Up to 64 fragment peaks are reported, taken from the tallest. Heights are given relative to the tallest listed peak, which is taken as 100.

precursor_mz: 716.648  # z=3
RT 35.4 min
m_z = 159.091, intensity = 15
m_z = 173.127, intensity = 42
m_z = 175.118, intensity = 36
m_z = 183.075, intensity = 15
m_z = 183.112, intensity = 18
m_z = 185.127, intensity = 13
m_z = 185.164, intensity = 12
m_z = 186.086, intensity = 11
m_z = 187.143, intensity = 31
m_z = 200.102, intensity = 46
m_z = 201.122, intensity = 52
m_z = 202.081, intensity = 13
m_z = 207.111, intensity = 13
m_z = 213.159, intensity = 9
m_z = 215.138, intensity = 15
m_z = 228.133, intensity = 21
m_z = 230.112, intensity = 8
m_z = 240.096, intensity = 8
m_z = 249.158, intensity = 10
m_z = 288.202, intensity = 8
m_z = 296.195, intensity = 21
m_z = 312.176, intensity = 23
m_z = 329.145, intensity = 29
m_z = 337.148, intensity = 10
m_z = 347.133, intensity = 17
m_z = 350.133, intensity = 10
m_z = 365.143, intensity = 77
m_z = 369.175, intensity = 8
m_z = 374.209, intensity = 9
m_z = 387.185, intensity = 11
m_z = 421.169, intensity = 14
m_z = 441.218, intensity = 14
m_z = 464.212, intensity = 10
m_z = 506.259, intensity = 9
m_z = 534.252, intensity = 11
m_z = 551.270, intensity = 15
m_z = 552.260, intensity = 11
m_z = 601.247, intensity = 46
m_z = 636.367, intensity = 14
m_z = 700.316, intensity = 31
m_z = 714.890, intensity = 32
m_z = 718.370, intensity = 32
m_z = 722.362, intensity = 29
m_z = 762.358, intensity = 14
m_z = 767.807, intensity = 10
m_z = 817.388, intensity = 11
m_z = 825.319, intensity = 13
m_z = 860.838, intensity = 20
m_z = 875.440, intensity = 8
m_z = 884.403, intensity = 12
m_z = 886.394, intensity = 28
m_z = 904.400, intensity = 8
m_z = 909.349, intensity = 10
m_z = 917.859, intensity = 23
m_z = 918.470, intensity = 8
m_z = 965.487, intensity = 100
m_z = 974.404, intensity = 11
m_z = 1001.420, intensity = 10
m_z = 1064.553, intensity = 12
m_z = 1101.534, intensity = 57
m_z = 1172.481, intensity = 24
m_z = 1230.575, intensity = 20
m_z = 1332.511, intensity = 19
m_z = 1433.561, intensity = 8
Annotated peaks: y1 +R at 175.118 | y2 +H at 312.176 | y3 +E at 441.218 | y4 +C[Carbamidomethyl] at 601.247 | y5 +V at 700.316 | y6 +W at 886.394 | y7 +D at 1001.420 | y9 +GN at 1172.481 | y10 +C[Carbamidomethyl] at 1332.511 | y11 +T at 1433.561 | y12^2 +T at 767.807 | y13^2 +D at 825.319 | y14^2 +A at 860.838 | y15^2 +N at 917.859 | y16^2 +I at 974.404 | b2 +VT at 201.122 | y15-NH3^2 at 909.349 | b2-H2O at 183.112 | b3-H2O at 296.195 | a2 at 173.127 | immonium W at 159.091
Candidate sequences:
1) VTINADTTC[Carbamidomethyl]GNDWVC[Carbamidomethyl]EHR, very strong
Chemical formula: C87H134N28O32S2
Theoretical neutral mass: 2146.9160 Da
Backbone bonds with an ion: 15 of 17

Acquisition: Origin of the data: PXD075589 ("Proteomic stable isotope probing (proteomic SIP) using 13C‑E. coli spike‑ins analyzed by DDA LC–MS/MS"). The protease used was trypsin. The measurements used Orbitrap Fusion as the mass spectrometer and HCD for fragmentation.